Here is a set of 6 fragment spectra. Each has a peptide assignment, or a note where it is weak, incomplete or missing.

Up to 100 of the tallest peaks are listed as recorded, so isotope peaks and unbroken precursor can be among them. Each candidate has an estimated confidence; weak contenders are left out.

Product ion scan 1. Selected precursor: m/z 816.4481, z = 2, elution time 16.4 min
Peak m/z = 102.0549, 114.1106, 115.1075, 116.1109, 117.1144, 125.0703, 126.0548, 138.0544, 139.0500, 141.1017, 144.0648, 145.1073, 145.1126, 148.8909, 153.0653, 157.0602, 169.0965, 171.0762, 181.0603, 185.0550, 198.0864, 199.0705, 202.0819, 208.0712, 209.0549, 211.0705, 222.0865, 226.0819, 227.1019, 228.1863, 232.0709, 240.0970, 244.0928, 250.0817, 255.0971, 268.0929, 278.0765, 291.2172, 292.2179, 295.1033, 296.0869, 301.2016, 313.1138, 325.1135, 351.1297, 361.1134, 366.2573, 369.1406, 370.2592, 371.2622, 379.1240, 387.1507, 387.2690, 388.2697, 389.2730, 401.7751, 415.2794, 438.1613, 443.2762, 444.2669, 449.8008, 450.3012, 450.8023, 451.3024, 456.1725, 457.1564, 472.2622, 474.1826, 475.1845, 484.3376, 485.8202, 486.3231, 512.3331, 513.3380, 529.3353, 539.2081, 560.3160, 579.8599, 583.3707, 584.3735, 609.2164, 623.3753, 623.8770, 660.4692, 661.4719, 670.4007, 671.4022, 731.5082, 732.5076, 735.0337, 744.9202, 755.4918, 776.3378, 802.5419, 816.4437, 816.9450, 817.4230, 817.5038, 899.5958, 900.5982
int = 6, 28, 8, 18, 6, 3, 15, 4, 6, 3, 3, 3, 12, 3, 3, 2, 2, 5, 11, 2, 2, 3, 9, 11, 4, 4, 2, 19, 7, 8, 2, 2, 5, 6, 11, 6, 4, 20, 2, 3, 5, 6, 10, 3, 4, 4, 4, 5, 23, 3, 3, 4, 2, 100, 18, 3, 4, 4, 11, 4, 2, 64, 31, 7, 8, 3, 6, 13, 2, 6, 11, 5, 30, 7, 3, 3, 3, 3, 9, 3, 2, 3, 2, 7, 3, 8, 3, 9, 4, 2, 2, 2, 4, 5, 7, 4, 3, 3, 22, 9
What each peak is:
  102.0549 E immonium
  114.1106 reporter ion
  115.1075 reporter ion
  116.1109 reporter ion
  117.1144 reporter ion
  141.1017 internal AP-CO
  144.0648 b1
  169.0965 internal AP
  202.0819 internal NS
  226.0819 internal EN-H2O
  244.0928 internal EN
  255.0971 b2-H2O
  291.2172 y1
  292.2179 y1 13C
  369.1406 b3-H2O
  370.2592 y2-H2O
  371.2622 y2-H2O 13C
  387.1507 b3
  388.2697 y2
  389.2730 y2 13C
  415.2794 internal AAK[+144.1021]
  450.3012 y6^2
  450.8023 y6^2 13C
  451.3024 y6^2 13C2
  456.1725 b4-H2O
  457.1564 b4-NH3
  474.1826 b4
  475.1845 b4 13C
  485.8202 y7^2
  486.3231 y7^2 13C
  512.3331 internal PAAK[+144.1021]
  513.3380 internal PAAK[+144.1021] 13C
  529.3353 y8^2
  579.8599 y9^2
  623.3753 y10^2
  623.8770 y10^2 13C
  660.4692 y3
  661.4719 y3 13C
  731.5082 y4
  732.5076 y4 13C
  744.9202 y12^2
  802.5419 y5
  816.4437 precursor^2
  816.9450 precursor^2 13C
  899.5958 y6
  900.5982 y6 13C
Potential peptides:
1. [+42.0106]-TENSTSAPAAK[+144.1021]PK[+144.1021], firm
Explained intensity: 69%; Cleavages seen: 11 of 12; Source protein: Histone H1.0 (H1-0, P07305)

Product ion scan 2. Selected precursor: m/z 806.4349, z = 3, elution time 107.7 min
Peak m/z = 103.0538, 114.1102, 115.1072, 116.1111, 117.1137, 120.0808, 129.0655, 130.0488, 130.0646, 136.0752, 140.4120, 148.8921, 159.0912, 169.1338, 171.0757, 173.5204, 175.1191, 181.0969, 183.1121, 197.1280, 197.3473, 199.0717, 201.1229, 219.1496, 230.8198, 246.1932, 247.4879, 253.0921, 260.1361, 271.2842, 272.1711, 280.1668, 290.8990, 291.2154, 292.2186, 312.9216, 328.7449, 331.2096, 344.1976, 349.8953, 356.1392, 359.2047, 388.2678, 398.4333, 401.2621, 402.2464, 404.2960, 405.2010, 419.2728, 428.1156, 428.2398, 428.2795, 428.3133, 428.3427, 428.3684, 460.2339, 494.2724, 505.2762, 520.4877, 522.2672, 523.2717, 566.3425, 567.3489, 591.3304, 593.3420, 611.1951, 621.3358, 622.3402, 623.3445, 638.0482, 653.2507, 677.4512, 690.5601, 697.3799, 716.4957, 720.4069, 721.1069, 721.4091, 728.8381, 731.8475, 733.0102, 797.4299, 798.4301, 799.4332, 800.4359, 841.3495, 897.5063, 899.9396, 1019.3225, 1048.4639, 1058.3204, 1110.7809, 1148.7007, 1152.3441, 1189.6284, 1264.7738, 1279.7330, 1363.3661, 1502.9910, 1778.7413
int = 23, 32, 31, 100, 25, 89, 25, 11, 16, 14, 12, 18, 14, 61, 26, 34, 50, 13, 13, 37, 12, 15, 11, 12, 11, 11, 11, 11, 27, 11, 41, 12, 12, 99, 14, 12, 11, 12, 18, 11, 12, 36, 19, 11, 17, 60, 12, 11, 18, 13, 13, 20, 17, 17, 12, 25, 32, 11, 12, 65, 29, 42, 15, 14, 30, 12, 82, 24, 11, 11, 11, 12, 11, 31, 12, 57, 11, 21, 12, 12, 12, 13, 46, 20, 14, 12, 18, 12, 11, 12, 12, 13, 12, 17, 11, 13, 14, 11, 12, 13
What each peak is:
  114.1102 reporter ion
  115.1072 reporter ion
  116.1111 reporter ion
  117.1137 reporter ion
  120.0808 F immonium
  136.0752 Y immonium
  260.1361 b1
  291.2154 y1
  292.2186 y1 13C
  331.2096 a2
  344.1976 internal PVF
  359.2047 b2
  401.2621 y2-H2O
  402.2464 y2-NH3
  419.2728 y2
  494.2724 a3
  522.2672 b3
  523.2717 b3 13C
  566.3425 y3
  567.3489 y3 13C
  593.3420 a4
  621.3358 b4
  622.3402 b4 13C
  623.3445 b4 13C2
  697.3799 y4
  720.4069 b5
  721.4091 b5 13C
  798.4301 y5
  799.4332 y5 13C
  800.4359 y5 13C2
  897.5063 y6
Potential peptides:
1. [+144.1021]-DVYVVTDQIPVFVTMFQK[+144.1021], firm
Explained intensity: 51%; Cleavages seen: 11 of 17; Source protein: Transmembrane glycoprotein NMB (GPNMB, Q14956)

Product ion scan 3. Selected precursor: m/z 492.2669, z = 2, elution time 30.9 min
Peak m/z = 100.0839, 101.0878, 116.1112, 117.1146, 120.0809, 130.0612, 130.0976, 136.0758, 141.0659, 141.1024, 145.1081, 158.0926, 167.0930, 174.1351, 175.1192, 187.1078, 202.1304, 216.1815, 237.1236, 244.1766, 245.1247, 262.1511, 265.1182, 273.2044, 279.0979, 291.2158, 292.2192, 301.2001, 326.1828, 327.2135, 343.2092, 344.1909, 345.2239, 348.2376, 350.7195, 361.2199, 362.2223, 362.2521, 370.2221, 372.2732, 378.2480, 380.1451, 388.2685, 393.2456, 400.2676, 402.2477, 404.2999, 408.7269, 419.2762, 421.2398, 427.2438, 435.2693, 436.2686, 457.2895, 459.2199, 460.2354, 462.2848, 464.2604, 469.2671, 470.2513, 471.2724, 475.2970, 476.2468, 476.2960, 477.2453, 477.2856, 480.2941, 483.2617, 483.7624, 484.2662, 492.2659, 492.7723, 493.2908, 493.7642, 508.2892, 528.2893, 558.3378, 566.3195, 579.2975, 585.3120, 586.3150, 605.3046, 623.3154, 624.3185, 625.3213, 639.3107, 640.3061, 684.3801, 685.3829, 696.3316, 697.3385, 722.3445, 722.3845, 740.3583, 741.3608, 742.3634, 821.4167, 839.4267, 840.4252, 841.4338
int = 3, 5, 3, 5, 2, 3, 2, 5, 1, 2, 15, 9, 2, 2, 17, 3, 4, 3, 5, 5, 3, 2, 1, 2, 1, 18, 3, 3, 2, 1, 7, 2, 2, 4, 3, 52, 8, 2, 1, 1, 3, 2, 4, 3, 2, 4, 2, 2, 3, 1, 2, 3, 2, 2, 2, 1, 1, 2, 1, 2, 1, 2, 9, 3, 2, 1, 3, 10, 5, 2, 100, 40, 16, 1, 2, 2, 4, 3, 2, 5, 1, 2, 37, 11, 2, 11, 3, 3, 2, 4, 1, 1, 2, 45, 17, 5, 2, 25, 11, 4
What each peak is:
  116.1112 reporter ion
  117.1146 reporter ion
  136.0758 Y immonium
  145.1081 intact tag
  158.0926 y1-NH3
  175.1192 y1
  187.1078 internal VS
  216.1815 a1
  237.1236 internal TY-CO
  244.1766 b1
  245.1247 y2-NH3
  262.1511 y2
  265.1182 internal TY
  279.0979 internal YD
  327.2135 b2-H2O
  343.2092 y3-H2O
  344.1909 y3-NH3
  345.2239 b2
  361.2199 y3
  362.2223 y3 13C
  380.1451 internal TYD
  459.2199 y4-NH3
  476.2468 y4
  480.2941 a3
  483.2617 precursor-H2O^2
  483.7624 precursor-H2O^2 13C
  484.2662 precursor-H2O^2 13C2
  492.2659 precursor^2
  492.7723 precursor^2 13C
  508.2892 b3
  605.3046 b4-H2O
  623.3154 b4
  624.3185 b4 13C
  625.3213 b4 13C2
  639.3107 y5
  722.3445 y6-H2O
  722.3845 b5
  740.3583 y6
  741.3608 y6 13C
  742.3634 y6 13C2
Potential peptides:
1. [+144.1021]-VTYDVSR, firm
Explained intensity: 69%; Cleavages seen: 6 of 6; Source protein: Inter-alpha-trypsin inhibitor heavy chain H1 (ITIH1, P19827)

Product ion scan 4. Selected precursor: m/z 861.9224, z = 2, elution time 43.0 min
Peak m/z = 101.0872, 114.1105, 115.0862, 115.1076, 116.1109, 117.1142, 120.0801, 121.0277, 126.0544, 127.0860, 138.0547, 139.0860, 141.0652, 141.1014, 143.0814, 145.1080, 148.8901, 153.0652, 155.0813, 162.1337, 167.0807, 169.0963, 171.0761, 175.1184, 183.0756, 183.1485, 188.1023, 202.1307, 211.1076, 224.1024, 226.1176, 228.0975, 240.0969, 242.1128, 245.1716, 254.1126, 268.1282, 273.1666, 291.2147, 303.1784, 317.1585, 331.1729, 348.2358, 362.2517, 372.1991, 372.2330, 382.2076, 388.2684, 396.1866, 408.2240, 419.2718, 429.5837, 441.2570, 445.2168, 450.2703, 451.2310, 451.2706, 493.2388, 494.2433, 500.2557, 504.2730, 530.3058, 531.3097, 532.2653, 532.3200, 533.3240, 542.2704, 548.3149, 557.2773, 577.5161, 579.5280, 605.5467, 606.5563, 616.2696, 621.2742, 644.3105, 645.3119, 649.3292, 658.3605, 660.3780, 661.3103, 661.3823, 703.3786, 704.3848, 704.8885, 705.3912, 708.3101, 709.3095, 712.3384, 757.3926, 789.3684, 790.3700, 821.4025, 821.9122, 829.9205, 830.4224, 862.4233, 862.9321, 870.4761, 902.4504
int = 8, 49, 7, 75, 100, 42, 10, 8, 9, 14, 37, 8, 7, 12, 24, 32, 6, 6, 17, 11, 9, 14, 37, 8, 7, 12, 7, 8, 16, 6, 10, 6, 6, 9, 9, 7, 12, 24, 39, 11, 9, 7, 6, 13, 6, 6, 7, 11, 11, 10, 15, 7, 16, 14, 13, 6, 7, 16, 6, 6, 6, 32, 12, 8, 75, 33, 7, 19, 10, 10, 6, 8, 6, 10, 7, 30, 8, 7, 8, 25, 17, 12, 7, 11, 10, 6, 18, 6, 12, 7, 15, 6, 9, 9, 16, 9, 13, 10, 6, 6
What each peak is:
  114.1105 reporter ion
  115.1076 reporter ion
  116.1109 reporter ion
  117.1142 reporter ion
  145.1080 intact tag
  175.1184 y1
  245.1716 a1
  273.1666 b1
  372.1991 y3-CH4SO
  372.2330 b2
  500.2557 y4-CH4SO
  504.2730 a3
  532.2653 b3
  557.2773 y5-CH4SO
  621.2742 y5
  644.3105 y6-CH4SO
  645.3119 y6-CH4SO 13C
  661.3103 b4
  708.3101 y6
  709.3095 y6 13C
  757.3926 y7-CH4SO
  789.3684 b5
  790.3700 b5 13C
  821.4025 y7
  829.9205 precursor-CH4SO^2
  830.4224 precursor-CH4SO^2 13C
  870.4761 y8-CH4SO
  902.4504 b6
Potential peptides:
1. [+144.1021]-QVC[+57.0215]EQLISGQM[+15.9949]NR, good
Explained intensity: 37%; Cleavages seen: 9 of 12; Source protein: Collagen alpha-1(XII) chain (COL12A1, Q99715)

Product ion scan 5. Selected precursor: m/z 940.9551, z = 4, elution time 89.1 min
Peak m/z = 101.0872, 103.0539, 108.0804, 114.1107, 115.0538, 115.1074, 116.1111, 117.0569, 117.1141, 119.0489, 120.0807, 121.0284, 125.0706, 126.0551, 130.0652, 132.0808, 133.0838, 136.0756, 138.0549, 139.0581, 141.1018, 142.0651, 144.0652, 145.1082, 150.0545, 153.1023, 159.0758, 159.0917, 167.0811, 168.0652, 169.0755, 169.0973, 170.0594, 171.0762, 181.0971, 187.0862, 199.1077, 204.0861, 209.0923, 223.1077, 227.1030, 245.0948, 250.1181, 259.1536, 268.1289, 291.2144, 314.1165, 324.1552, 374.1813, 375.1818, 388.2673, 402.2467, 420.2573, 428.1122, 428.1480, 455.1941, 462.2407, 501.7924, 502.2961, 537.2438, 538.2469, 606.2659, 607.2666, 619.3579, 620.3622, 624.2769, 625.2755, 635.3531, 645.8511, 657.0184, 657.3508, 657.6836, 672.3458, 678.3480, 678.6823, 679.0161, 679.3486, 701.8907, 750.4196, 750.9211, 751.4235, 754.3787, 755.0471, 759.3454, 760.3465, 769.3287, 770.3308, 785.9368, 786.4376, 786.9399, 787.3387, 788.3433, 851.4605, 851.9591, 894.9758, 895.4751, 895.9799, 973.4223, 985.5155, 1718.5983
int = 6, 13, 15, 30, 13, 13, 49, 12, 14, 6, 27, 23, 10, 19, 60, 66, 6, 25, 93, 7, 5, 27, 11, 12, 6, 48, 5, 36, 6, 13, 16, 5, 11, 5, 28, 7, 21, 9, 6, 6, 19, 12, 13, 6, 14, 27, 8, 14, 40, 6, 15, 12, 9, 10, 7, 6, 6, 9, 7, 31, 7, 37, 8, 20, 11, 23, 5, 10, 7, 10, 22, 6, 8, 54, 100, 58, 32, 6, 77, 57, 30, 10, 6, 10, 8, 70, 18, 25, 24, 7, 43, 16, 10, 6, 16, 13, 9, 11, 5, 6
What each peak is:
  114.1107 reporter ion
  115.1074 reporter ion
  116.1111 reporter ion
  117.1141 reporter ion
  120.0807 F immonium
  136.0756 Y immonium
  145.1082 intact tag
  159.0917 W immonium
  259.1536 b1
  324.1552 internal PEP
  374.1813 b2
  375.1818 b2 13C
  455.1941 internal PEPM
  501.7924 y8^2
  502.2961 y8^2 13C
  537.2438 b3
  538.2469 b3 13C
  606.2659 b4-H2O
  607.2666 b4-H2O 13C
  619.3579 y5
  620.3622 y5 13C
  624.2769 b4
  625.2755 b4 13C
  678.3480 y18^3
  678.6823 y18^3 13C
  679.0161 y18^3 13C2
  679.3486 y18^3 13C3
  701.8907 y12^2
  750.4196 y13^2
  750.9211 y13^2 13C
  751.4235 y13^2 13C2
  754.3787 y20^3
  759.3454 a5
  760.3465 a5 13C
  769.3287 b5-H2O
  770.3308 b5-H2O 13C
  785.9368 y14^2
  786.4376 y14^2 13C
  786.9399 y14^2 13C2
  787.3387 b5
  788.3433 b5 13C
  851.4605 y15^2
  851.9591 y15^2 13C
  894.9758 y16^2
  895.4751 y16^2 13C
  895.9799 y16^2 13C2
  973.4223 b6
Potential peptides:
1. [+144.1021]-NDYSYWLSTPEPMPM[+15.9949]SMAPITGENIRPFISR, tentative
2. [+144.1021]-NDYSYWLSTPEPM[+15.9949]PMSMAPITGENIRPFISR, tentative
The site of the modification is ambiguous.
Source protein: Collagen alpha-1(IV) chain (COL4A1, P02462)

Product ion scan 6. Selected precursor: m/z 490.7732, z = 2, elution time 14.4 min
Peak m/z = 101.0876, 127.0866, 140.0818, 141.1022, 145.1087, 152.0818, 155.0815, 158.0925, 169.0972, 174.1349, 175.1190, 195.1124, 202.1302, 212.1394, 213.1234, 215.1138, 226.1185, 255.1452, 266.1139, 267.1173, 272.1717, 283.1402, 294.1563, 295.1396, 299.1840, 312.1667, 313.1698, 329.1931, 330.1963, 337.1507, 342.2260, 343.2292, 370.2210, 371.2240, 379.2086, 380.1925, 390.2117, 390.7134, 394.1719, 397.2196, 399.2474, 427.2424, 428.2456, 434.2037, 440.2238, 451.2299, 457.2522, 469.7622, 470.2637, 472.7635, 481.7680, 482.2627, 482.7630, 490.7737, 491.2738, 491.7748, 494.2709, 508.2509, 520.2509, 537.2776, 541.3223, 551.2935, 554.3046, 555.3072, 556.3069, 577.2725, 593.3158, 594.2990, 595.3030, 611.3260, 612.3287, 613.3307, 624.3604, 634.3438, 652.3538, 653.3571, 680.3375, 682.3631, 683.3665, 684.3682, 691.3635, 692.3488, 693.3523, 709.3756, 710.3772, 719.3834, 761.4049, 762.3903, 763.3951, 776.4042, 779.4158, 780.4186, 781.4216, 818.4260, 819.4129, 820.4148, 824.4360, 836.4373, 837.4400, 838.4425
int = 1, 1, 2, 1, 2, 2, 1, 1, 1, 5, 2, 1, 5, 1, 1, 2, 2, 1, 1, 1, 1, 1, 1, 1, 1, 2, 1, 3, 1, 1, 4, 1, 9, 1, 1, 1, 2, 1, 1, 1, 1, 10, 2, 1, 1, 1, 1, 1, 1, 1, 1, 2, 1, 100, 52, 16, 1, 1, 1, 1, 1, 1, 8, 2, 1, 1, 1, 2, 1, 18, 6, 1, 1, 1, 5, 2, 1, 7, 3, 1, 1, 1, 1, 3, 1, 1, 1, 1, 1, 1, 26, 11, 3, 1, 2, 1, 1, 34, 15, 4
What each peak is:
  127.0866 internal GP-CO
  141.1022 internal PA-CO
  145.1087 intact tag
  155.0815 internal GP
  158.0925 y1-NH3
  169.0972 internal PA
  174.1349 a1
  175.1190 y1
  202.1302 b1
  226.1185 internal PQ
  255.1452 y2-NH3
  272.1717 y2
  283.1402 internal GPQ
  299.1840 b2
  312.1667 y3-NH3
  313.1698 y3-NH3 13C
  329.1931 y3
  330.1963 y3 13C
  342.2260 a3
  343.2292 a3 13C
  370.2210 b3
  371.2240 b3 13C
  380.1925 internal PQGP
  390.2117 y8^2
  390.7134 y8^2 13C
  399.2474 a4
  427.2424 b4
  428.2456 b4 13C
  440.2238 y4-NH3
  451.2299 internal PAGPQ
  457.2522 y4
  481.7680 precursor-H2O^2
  482.2627 precursor-NH3^2
  482.7630 precursor-NH3^2 13C
  490.7737 precursor^2
  491.2738 precursor^2 13C
  491.7748 precursor^2 13C2
  508.2509 internal PAGPQG
  537.2776 y5-NH3
  554.3046 y5
  555.3072 y5 13C
  556.3069 y5 13C2
  594.2990 y6-NH3
  595.3030 y6-NH3 13C
  611.3260 y6
  612.3287 y6 13C
  613.3307 y6 13C2
  624.3604 a6
  634.3438 b6-H2O
  652.3538 b6
  653.3571 b6 13C
  682.3631 y7
  683.3665 y7 13C
  684.3682 y7 13C2
  691.3635 b7-H2O
  692.3488 b7-NH3
  693.3523 b7-NH3 13C
  709.3756 b7
  710.3772 b7 13C
  762.3903 y8-NH3
  763.3951 y8-NH3 13C
  779.4158 y8
  780.4186 y8 13C
  781.4216 y8 13C2
Potential peptides:
1. [+144.1021]-GPAGPQGPR, firm
Explained intensity: 81%; Cleavages seen: 8 of 8; Source protein: Collagen alpha-1(I) chain (COL1A1, P02452)

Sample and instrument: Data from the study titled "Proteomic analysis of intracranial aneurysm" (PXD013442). Biological source: Homo sapiens. Conditions of this sample: material: brain vessel tissue; groups in itraq mix: control and three intracranial aneurysm subgroups (pooled). Peptides were generated by digestion with trypsin. Mass spectrometer LTQ Orbitrap, fragmentation HCD.